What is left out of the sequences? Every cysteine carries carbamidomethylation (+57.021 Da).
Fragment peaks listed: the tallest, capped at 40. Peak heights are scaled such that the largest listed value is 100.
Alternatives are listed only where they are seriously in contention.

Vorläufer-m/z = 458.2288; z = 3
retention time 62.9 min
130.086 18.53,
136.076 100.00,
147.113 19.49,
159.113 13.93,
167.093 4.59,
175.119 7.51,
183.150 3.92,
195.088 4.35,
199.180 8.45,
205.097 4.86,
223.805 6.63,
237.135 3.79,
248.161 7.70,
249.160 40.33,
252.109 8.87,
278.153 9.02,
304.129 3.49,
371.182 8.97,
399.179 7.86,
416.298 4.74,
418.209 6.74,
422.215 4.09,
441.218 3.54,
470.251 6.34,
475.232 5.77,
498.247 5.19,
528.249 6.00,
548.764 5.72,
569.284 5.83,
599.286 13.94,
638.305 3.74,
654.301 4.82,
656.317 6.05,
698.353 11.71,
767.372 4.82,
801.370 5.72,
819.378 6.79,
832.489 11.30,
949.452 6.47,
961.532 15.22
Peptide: YIFGGHVASYMK
Est. probability: 0.50
Alternative assignments: YLFGGHVASYMK 0.50
Fragment matches for the leading candidate: y1-NH3 at 130.086 | imm(Y) at 136.076 | y1 at 147.113 | int(GH-CO) at 167.093 | int(GH) at 195.088 | int(FG) at 205.097 | int(HV) at 237.135 | a2 at 249.160 | int(GGH) at 252.109 | y2 at 278.153 | int(FGGH) at 399.179 | y7^2 at 418.209 | y3 at 441.218 | y9^2 at 475.232 | y4 at 528.249 | y10^2 at 548.764 | y5 at 599.286 | y6 at 698.353 | y9 at 949.452

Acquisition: The analysed material came from Cajanus cajan. Conditions of this sample: material: leaf. Peptides were generated by digestion with trypsin. Mass spectrometer used: Q Exactive HF.